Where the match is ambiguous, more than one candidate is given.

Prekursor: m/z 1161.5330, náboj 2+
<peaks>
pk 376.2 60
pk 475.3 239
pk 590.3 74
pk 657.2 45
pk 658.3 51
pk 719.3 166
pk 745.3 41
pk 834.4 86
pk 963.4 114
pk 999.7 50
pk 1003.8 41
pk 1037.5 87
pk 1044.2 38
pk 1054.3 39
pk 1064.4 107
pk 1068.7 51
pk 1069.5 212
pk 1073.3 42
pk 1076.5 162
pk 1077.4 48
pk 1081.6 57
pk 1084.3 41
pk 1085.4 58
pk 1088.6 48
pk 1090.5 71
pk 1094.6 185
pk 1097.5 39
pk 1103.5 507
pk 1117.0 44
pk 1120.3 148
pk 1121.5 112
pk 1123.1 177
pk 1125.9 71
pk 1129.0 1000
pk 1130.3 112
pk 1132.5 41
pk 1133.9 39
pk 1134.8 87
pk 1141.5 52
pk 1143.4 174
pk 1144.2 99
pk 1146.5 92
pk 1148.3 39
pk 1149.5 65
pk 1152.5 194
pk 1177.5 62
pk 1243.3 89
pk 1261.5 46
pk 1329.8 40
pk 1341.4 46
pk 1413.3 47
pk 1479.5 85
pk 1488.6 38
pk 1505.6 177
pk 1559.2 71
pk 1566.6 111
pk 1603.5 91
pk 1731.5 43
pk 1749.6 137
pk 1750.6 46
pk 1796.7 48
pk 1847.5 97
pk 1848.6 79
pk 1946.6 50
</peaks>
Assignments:
376.2  y1
475.3  y2
590.3  y3
719.3  y4
834.4  y5
963.4  y6
1076.5  y7
1177.5  y8
1479.5  y11
1566.6  y12
1796.7  y14
1044.2  b7
1488.6  b11
1603.5  b12
1847.5  b14
1946.6  b15
658.3  b4-H3PO4
745.3  b5-H3PO4
1341.4  b10-H2O
1505.6  b12-H3PO4
1749.6  b14-H3PO4
1152.5  prec-H2O(2+)
1077.4  y7 isotope
1750.6  b14-H3PO4 isotope
Rank 1: (tmt)-ES(ph)TESSNTTIEDEDVK(tmt) (tentative, 55%); else (tmt)-ESTES(ph)SNTTIEDEDVK(tmt) (speculative, 20%); else (tmt)-EST(ph)ESSNTTIEDEDVK(tmt) (speculative, 15%); else (tmt)-ESTESS(ph)NTTIEDEDVK(tmt) (speculative, 5%)
Species: Homo sapiens

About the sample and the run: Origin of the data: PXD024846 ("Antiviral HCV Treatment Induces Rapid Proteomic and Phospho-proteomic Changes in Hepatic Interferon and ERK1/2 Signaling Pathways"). Sample source (organism): Homo sapiens. Experimental condition: material: liver biopsy; clinical group: chronic hepatitis C virus infection; treatment: before and after direct-acting antiviral therapy mixed in TMT plex. Instrument = Orbitrap Fusion. MS2 resolution: low (0.5 m/z tolerance).